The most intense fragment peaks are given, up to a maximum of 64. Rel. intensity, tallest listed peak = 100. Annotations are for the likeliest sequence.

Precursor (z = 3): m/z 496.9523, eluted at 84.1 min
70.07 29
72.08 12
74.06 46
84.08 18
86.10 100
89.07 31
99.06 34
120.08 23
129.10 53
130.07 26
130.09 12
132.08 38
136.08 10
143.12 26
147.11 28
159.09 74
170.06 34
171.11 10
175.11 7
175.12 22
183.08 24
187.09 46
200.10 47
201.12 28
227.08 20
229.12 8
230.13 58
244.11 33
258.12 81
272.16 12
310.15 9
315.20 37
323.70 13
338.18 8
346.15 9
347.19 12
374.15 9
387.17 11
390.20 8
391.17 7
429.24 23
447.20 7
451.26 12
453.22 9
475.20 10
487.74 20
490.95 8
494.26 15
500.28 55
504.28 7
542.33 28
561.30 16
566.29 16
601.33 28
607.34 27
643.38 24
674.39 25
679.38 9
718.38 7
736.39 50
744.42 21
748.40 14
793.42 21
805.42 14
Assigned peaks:
* 147.11 = y1
* 74.06 = y1^2
* 315.20 = y3
* 429.24 = y4
* 542.33 = y5
* 643.38 = y6
* 744.42 = y7
* 171.11 = b2
* 561.30 = b5
* 674.39 = b6
* 129.10 = y1-18
* 130.09 = y1-17
* 201.12 = y2-17
* 143.12 = a2
* 490.95 = precursor-18^3
* 504.28 = int(LKFD)
* 70.07 = imm. P
* 84.08 = imm. K-17
* 86.10 = imm. L/I
* 120.08 = imm. F
Top candidate: GLKFDLATTLNPAK
Probability correct: 99%
Modified residues: none; Monoisotopic mass: 1487.8348 Da; Precursor mass error: +0.2 ppm; Share of listed intensity explained: 36%; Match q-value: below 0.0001; From protein: Voltage-dependent anion channel protein 2 (CNAG_02974, J9VHP1); Species: Cryptococcus neoformans; Residues whose order the peaks leave open: G1-L2, K3-D5, P12-A13
Likely co-fragmented peptide: WGFTPLDR/2 at m/z 496.25, with y1 175.12, b2 244.11, b3 391.17, y4 500.28, y5 601.33, y6 748.40, y7 805.42

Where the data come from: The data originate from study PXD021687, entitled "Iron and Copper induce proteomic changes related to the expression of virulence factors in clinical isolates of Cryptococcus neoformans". Organism: Cryptococcus neoformans VNI. Recorded for this sample: strain: clinical isolate 2807 (VNI); material: cytoplasmic protein extract of yeast cells; medium: minimal medium. Cleavage enzyme: trypsin. Run on Q Exactive HF.